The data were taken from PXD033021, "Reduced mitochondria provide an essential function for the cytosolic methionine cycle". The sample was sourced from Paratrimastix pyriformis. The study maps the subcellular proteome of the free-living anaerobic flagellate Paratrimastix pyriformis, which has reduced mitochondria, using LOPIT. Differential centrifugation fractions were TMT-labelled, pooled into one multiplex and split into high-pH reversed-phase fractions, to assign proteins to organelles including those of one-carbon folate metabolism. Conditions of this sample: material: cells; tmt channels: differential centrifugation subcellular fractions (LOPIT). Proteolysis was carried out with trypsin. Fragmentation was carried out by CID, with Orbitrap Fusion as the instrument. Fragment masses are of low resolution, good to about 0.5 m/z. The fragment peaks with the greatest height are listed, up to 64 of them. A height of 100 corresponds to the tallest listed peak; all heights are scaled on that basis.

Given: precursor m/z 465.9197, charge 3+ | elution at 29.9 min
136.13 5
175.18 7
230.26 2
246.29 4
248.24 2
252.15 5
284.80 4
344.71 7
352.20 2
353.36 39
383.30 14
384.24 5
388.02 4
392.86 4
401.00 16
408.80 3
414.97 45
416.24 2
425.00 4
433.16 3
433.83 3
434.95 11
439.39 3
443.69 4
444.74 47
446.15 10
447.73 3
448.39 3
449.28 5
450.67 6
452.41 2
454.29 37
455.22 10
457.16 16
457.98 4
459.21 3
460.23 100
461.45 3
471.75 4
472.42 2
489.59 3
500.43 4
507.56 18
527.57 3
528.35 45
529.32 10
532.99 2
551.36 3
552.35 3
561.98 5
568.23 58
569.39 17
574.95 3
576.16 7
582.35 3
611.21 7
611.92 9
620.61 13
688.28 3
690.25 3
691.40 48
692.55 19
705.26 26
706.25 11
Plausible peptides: {"[TMT6plex]-ANIYHNAHAR": "99%"}
Modifications: a TMT 6/10/11-plex tag on the N-terminus
Chemical formula: C58[13C]4H95N20[15N]O16
Share of listed intensity explained: 68%
Bond coverage: 7 of 9
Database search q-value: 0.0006
Precursor neutral mass: 1394.737 Da
Fragment assignments:
136.13 5 imm(Y)
175.18 7 y1
230.26 2 unassigned
246.29 4 y2
248.24 2 unassigned
252.15 5 unassigned
284.80 4 unassigned
344.71 7 unassigned
352.20 2 unassigned
353.36 39 y6(2+)
383.30 14 y3
384.24 5 y3 isotope
388.02 4 unassigned
392.86 4 unassigned
401.00 16 unassigned
408.80 3 unassigned
414.97 45 b5(2+)
416.24 2 unassigned
425.00 4 unassigned
433.16 3 unassigned
433.83 3 unassigned
434.95 11 y7(2+)
439.39 3 unassigned
443.69 4 unassigned
444.74 47 unassigned
446.15 10 unassigned
447.73 3 unassigned
448.39 3 unassigned
449.28 5 unassigned
450.67 6 unassigned
452.41 2 unassigned
454.29 37 y4
455.22 10 y4 isotope
457.16 16 unassigned
457.98 4 unassigned
459.21 3 unassigned
460.23 100 prec-H2O(3+)
461.45 3 unassigned
471.75 4 unassigned
472.42 2 unassigned
489.59 3 unassigned
500.43 4 unassigned
507.56 18 b7(2+)
527.57 3 unassigned
528.35 45 b3
529.32 10 b3 isotope
532.99 2 unassigned
551.36 3 unassigned
552.35 3 unassigned
561.98 5 unassigned
568.23 58 y5
569.39 17 y5 isotope
574.95 3 unassigned
576.16 7 unassigned
582.35 3 unassigned
611.21 7 unassigned
611.92 9 unassigned
620.61 13 unassigned
688.28 3 unassigned
690.25 3 unassigned
691.40 48 b4
692.55 19 b4 isotope
705.26 26 y6
706.25 11 y6 isotope